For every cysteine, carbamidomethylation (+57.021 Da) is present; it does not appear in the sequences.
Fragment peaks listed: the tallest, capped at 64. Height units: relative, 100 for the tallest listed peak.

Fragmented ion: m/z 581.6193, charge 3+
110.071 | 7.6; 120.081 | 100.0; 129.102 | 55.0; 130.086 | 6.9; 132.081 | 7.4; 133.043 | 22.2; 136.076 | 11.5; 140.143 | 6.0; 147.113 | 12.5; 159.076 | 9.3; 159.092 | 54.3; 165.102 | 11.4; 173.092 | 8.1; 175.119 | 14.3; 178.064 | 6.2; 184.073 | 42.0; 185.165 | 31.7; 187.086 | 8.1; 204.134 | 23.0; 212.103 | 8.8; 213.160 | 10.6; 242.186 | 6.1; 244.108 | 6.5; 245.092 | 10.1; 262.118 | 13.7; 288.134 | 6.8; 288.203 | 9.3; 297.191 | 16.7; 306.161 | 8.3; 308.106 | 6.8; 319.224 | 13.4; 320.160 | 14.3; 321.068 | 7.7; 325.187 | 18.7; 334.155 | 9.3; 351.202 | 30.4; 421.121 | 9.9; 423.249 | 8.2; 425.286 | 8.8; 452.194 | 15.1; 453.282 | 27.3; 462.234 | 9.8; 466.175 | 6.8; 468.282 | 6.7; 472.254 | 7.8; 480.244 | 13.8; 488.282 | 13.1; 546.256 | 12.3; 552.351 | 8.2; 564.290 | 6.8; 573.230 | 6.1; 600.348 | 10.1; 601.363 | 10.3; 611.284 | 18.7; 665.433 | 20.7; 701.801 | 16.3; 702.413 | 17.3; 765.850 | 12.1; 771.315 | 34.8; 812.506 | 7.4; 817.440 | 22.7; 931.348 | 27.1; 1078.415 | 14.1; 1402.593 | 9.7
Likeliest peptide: VLKPGGIFCCMEFGK (very high)
Calculated monoisotopic mass: 1741.8354 Da | Share of listed intensity explained: 55% | Cleavages seen: 11 of 14 | Precursor neutral mass: 1741.836 Da | Order not fixed by the main ion series: V1-L2, P4-G6
Peak identities:
| m/z | ion |
|---|---|
| 120.081 | immonium F |
| 129.102 | y1-H2O |
| 130.086 | y1-NH3 |
| 133.043 | immonium C(cam) |
| 147.113 | y1 |
| 185.165 | a2 |
| 204.134 | y2 |
| 212.103 | PGG internal |
| 213.160 | b2 |
| 242.186 | LK internal |
| 308.106 | FC internal |
| 321.068 | CC internal |
| 325.187 | PGGI internal |
| 351.202 | y3 |
| 421.121 | CME internal |
| 462.234 | y4-H2O |
| 466.175 | y7++ |
| 472.254 | PGGIF internal |
| 480.244 | y4 |
| 552.351 | b6 |
| 611.284 | y5 |
| 665.433 | b7 |
| 701.801 | y12++ |
| 765.850 | y13++ |
| 771.315 | y6 |
| 812.506 | b8 |
| 931.348 | y7 |
| 1078.415 | y8 |
| 1402.593 | y12 |

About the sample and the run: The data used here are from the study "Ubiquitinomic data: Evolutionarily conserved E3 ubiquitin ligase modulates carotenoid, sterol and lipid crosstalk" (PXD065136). The sample is from Phaffia rhodozyma. The digestion used trypsin. Acquisition: HCD on Q Exactive HF-X.